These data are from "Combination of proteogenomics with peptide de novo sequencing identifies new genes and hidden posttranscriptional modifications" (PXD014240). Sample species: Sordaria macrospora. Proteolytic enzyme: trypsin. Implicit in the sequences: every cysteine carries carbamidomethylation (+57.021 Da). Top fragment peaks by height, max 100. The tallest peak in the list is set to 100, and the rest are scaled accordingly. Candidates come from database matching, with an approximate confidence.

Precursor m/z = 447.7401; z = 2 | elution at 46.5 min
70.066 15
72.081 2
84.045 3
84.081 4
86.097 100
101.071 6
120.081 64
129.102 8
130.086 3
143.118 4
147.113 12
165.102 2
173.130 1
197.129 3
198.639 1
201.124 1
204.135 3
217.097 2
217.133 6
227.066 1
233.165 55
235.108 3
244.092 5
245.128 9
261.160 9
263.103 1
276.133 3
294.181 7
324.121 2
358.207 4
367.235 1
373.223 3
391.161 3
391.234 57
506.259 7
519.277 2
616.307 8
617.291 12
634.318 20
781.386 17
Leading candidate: LFQDPFK [confident]
Molecular formula: C44H63N9O11 | Precursor error: +1.1 ppm | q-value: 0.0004 | Source protein: Uncharacterized protein (SMACR_02786, A0A8S9A0Z6) | Species: Sordaria macrospora
Assignments: Imm-P at 70.066, Imm-Q-NH3 at 84.045, Imm-K-NH3 at 84.081, Imm-L/I at 86.097, Imm-Q at 101.071, Imm-F at 120.081, y1-H2O+ at 129.102, y1-NH3+ at 130.086, y1+ at 147.113, int PF-CO at 217.133, a2+ at 233.165, int QD at 244.092, int PF at 245.128, b2+ at 261.160, int FQ at 276.133, y2+ at 294.181, y3-H2O+ at 373.223, int FQD at 391.161, y3+ at 391.234, y4+ at 506.259, y5-H2O+ at 616.307, y5-NH3+ at 617.291, y5+ at 634.318, y6+ at 781.386